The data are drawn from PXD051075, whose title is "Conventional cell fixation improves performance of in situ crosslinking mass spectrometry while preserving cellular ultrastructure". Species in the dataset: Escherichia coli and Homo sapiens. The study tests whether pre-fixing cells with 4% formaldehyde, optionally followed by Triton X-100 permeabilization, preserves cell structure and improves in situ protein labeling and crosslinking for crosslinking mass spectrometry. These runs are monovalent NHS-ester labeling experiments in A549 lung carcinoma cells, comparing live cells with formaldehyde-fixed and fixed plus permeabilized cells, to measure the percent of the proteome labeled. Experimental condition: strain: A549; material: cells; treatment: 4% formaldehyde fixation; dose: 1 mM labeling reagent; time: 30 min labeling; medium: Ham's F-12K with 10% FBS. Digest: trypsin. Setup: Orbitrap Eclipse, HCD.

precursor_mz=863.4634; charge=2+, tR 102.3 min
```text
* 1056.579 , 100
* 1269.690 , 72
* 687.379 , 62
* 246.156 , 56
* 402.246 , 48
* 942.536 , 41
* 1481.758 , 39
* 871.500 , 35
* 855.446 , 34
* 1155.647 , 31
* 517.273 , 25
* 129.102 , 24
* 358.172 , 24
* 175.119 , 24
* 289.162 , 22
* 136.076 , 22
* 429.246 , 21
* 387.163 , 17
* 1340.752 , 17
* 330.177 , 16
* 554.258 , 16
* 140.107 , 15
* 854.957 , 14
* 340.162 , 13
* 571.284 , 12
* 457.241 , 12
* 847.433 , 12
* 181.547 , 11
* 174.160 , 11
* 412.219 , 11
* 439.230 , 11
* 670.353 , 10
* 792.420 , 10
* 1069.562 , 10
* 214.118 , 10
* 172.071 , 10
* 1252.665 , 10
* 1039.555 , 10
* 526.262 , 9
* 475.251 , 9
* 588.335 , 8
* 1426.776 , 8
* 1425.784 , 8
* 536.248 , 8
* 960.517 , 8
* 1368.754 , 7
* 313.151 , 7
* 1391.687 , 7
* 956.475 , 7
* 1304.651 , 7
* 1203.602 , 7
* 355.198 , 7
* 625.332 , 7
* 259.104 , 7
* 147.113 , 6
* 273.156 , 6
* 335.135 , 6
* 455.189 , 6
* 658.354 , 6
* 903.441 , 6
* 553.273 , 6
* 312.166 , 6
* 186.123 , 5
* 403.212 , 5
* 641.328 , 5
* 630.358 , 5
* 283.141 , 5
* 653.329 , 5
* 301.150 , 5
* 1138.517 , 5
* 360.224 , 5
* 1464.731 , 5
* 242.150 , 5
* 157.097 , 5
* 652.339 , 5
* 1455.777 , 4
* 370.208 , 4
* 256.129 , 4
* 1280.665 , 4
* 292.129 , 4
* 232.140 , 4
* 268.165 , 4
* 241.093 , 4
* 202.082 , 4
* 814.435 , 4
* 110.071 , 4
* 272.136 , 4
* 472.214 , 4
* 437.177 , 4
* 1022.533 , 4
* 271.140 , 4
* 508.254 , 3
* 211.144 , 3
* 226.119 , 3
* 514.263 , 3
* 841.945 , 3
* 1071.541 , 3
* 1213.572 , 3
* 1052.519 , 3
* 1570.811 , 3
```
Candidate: VGGSGVNVNAK(+56.03)GLDLGGR, probability 0.90
Mods: propionylation on K11
Precursor error: -2.7 ppm
Bonds covered: 16 of 17
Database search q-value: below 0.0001
Source protein: Neuroblast differentiation-associated protein AHNAK (AHNAK, Q09666)
Location: 253-270
Measured neutral mass: 1724.912 Da
Stretches of unproven order: V1-G2
Fragment annotation: 129.102 is a2, 157.097 is b2, 175.119 is y1, 186.123 is a3, 202.082 is internal GGS, 214.118 is b3, 232.140 is y2, 242.150 is internal K(+56.03)G, 259.104 is internal GGSG, 271.140 is internal GVN, 272.136 is y3-NH3, 273.156 is a4, 283.141 is b4-H2O, 289.162 is y3, 301.150 is b4, 330.177 is a5, 340.162 is b5-H2O, 358.172 is b5, 370.208 is internal NAK(+56.03), 402.246 is y4, 429.246 is a6, 439.230 is b6-H2O, 457.241 is b6, 517.273 is y5, 553.273 is b7-H2O, 554.258 is b7-NH3, 571.284 is b7, 630.358 is y6, 652.339 is b8-H2O, 653.329 is b8-NH3, 670.353 is b8, 687.379 is y7, 854.957 is prec-NH3²⁺, 871.500 is y8, 942.536 is y9, 1022.533 is b11-NH3, 1039.555 is b11, 1056.579 is y10, 1155.647 is y11, 1252.665 is y12-NH3, 1269.690 is y12, 1368.754 is y13, 1425.784 is y14, 1426.776 is y14 13C